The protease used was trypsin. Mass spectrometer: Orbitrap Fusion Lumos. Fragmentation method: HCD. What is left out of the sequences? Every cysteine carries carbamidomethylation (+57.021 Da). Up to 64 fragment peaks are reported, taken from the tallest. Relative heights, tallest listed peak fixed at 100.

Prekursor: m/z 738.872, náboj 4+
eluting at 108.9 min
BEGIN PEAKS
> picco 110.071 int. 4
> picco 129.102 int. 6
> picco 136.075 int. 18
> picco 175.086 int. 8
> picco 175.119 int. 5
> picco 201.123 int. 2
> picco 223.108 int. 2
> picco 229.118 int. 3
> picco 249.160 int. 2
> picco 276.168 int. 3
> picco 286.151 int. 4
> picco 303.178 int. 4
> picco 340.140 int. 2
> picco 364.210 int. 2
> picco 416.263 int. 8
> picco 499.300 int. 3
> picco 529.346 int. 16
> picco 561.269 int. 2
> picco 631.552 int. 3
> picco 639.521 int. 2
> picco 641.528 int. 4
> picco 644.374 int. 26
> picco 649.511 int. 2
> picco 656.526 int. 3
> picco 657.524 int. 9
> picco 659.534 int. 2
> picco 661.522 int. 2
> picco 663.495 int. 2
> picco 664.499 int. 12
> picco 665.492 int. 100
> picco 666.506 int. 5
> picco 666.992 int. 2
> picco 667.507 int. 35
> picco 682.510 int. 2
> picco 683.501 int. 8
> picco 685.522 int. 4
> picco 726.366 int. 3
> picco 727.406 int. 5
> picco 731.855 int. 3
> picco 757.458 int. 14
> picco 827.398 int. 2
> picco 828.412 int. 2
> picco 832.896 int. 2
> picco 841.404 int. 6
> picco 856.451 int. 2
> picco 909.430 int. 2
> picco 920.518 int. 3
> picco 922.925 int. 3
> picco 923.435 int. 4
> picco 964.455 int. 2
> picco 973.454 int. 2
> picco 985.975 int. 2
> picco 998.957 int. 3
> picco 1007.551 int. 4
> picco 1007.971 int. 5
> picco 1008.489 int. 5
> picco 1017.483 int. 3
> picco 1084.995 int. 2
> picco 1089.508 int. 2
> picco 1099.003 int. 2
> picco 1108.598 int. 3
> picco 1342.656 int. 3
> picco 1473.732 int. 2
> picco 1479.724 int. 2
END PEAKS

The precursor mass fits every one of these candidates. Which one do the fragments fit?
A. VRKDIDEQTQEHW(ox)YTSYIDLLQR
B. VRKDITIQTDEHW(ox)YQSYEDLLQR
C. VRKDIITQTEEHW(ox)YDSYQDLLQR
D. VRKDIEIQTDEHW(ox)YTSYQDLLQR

Answer: A
The number of matched b and y ions is 21 for A, 7 for B, 6 for C and 6 for D.

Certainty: highly likely
Ion assignments:
110.071,immonium H
136.075,immonium Y
175.119,y1
286.151,b7^3
303.178,y2
364.210,b6^2
416.263,y3
499.300,b4
529.346,y4
561.269,b13^3
644.374,y5
727.406,b6
731.855,b12-NH3^2
757.458,y6
832.896,b13-NH3^2
841.404,b13^2
856.451,b7
920.518,y7
922.925,b14^2
964.455,b15-H2O^2
973.454,b15^2
1007.551,y8
1007.971,b16-H2O^2
1089.508,b17-H2O^2
1108.598,y9
1342.656,b11
1473.732,y11
1479.724,b12